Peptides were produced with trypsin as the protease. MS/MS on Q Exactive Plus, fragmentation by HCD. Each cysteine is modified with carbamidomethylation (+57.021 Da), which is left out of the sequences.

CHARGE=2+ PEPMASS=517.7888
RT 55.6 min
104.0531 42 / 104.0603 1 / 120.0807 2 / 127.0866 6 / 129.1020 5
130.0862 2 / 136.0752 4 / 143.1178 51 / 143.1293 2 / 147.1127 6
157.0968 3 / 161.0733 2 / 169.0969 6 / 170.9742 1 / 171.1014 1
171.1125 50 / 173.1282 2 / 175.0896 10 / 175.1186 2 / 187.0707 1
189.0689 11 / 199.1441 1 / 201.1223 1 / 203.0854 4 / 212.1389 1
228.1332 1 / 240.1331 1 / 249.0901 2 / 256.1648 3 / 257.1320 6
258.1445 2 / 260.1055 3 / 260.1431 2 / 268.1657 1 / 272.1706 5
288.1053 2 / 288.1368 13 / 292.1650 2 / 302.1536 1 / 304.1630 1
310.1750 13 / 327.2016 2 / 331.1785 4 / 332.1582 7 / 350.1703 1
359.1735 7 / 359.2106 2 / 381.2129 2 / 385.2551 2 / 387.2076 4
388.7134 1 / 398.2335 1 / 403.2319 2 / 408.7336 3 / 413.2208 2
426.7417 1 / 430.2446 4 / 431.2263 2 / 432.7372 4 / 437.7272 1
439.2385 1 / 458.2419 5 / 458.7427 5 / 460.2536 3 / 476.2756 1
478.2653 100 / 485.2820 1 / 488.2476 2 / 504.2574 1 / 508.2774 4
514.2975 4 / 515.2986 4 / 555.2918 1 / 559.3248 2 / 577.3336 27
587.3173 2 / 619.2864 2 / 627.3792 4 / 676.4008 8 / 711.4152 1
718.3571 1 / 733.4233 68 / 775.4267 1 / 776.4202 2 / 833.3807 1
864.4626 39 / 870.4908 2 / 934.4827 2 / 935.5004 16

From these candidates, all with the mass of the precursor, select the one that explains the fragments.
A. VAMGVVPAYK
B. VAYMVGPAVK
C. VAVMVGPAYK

VAMGVVPAYK, option A.

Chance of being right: 0.99
Ions assigned:
mz,ion
104.0531,immonium M
129.1020,y1-H2O
130.0862,y1-NH3
136.0752,immonium Y
143.1178,a2
147.1127,y1
161.0733,int. MG-CO
169.0969,int. PA
171.1125,b2
175.0896,int. AM-CO
189.0689,int. MG
199.1441,int. VV
203.0854,int. AM
256.1648,int. GVV
260.1055,int. AMG
268.1657,int. VPA
288.1368,int. MGV
292.1650,y2-H2O
302.1536,b3
310.1750,y2
331.1785,a4
332.1582,int. PAY
359.1735,b4
381.2129,y3
387.2076,int. MGVV
430.2446,a5
431.2263,int. VPAY
432.7372,y8²⁺
458.2419,b5
460.2536,y4-H2O
478.2653,y4
577.3336,y5
676.4008,y6
733.4233,y7
864.4626,y8
935.5004,y9
Looks chimeric with: VGTM[Oxidation]IEIPR (2+, m/z 516.28): b2 157.0968, y1 175.1186, b3 258.1445, y2 272.1706, y3 385.2551, y4 514.2975, y5 627.3792